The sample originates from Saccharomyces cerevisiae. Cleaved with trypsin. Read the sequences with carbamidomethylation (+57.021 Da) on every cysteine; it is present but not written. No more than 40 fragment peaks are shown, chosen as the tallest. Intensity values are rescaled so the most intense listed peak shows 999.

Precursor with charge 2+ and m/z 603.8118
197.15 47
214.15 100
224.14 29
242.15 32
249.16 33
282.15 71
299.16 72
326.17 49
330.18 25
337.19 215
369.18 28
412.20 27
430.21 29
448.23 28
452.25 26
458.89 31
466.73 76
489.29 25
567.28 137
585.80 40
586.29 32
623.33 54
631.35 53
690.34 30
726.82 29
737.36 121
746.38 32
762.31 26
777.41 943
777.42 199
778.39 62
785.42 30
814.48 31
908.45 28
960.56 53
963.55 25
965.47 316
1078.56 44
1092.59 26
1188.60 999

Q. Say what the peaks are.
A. a2 at 214.15 | b2-18 at 224.14 | b2 at 242.15 | b3-17 at 282.15 | b3 at 299.16 | internal PLD at 326.17 | b4-18 at 412.20 | b4 at 430.21 | y4 at 452.25 | y5 at 567.28 | b6-17 at 623.33 | b7-18 at 737.36 | y7 at 777.42 | y8 at 908.45 | y9 at 965.47 | y10 at 1078.56

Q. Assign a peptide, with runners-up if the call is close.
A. QLGMPLDFSAK (prob. 0.99)